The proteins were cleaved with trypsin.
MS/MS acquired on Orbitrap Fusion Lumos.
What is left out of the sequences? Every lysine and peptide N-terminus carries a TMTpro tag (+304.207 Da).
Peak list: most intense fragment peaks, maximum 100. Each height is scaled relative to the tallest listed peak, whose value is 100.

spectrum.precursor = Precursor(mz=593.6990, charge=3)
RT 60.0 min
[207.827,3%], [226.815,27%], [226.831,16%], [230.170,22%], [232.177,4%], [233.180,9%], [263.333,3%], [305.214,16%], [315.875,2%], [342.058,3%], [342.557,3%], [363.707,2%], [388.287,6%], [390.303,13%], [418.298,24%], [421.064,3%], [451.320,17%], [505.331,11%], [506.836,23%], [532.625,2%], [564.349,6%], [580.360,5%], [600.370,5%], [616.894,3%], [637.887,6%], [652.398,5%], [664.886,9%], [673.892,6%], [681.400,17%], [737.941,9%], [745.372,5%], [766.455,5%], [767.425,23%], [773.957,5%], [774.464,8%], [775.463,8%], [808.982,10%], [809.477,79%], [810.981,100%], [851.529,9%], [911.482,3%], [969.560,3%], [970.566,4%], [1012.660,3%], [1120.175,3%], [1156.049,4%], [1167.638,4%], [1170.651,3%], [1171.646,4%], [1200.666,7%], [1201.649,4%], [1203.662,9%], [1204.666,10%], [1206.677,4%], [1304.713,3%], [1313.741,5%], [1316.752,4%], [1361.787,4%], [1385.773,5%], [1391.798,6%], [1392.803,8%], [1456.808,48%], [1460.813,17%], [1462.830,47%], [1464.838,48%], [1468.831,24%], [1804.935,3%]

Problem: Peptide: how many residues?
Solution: It contains 7 residues.

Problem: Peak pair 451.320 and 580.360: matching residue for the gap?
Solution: Delta = 129.040; match: glutamate (E) (residue mass 129.043).

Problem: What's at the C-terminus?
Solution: Lysine, K.

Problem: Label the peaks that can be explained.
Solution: 305.214 tag ion; 390.303 a1; 418.298 b1; 451.320 y1; 505.331 b2; 506.836 y3^2; 564.349 y4^2; 580.360 y2; 600.370 b5^2; 637.887 y5^2; 652.398 b3; 664.886 b6^2; 681.400 y6^2; 767.425 b4; 1012.660 y3; 1361.787 y6

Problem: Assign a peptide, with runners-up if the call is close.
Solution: LSFDKEK (99%)

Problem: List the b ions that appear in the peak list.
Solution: b1, b2, b3, b4, b5 and b6.

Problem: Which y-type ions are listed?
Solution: y1, y2, y3, y4, y5 and y6.

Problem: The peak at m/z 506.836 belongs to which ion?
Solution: Ion y3^2 is the peak at m/z 506.836: the last 3 residues (KEK), charge 2+.